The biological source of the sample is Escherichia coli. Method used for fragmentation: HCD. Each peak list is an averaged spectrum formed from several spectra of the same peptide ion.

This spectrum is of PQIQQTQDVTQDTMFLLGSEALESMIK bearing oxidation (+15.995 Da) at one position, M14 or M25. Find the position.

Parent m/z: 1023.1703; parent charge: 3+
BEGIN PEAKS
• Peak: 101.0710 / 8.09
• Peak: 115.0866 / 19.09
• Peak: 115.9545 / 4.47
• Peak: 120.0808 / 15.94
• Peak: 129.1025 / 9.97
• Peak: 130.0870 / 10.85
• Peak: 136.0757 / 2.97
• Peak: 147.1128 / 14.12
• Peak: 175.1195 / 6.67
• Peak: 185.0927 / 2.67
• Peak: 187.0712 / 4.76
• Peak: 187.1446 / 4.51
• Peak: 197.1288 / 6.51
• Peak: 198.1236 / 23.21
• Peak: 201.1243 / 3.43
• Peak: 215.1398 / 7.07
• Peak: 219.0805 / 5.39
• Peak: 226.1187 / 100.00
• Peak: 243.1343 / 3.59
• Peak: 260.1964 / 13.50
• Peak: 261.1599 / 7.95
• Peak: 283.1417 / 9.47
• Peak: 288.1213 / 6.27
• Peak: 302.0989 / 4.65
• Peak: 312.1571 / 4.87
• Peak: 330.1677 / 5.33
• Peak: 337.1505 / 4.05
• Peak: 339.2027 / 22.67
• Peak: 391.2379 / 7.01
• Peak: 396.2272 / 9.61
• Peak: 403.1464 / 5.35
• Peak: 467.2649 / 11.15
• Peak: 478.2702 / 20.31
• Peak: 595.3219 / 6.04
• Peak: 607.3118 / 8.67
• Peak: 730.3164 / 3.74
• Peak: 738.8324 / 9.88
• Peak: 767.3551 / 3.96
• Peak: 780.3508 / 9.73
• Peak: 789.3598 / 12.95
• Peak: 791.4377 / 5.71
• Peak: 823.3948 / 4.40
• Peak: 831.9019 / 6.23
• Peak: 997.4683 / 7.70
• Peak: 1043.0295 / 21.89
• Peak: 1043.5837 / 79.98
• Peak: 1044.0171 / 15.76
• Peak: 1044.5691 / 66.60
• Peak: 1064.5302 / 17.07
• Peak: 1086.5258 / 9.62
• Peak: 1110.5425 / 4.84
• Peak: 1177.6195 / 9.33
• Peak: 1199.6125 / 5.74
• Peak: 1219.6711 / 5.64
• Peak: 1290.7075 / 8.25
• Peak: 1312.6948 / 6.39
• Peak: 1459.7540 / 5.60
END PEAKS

Site: M14. Peptide: PQIQQTQDVTQDTM[Oxidation]FLLGSEALESMIK. y4 at 478.2702, y10 at 1064.5302 and y11 at 1177.6195 can be explained by M14 but not by M25.

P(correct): 0.99
Annotated peaks: Q immonium 101.0710, F immonium 120.0808, y1-18 129.1025, y1-17 130.0870, y1 147.1128, a2 198.1236, VT internal 201.1243, LE-28 internal 215.1398, SM internal 219.0805, b2 226.1187, LE internal 243.1343, y2 260.1964, FL internal 261.1599, SEA internal 288.1213, LES-18 internal 312.1571, LES internal 330.1677, b3 339.2027, y3 391.2379, b4 467.2649, y4 478.2702, b5 595.3219, y5 607.3118, y7 791.4377, y10 1064.5302, y11 1177.6195, y12 1290.7075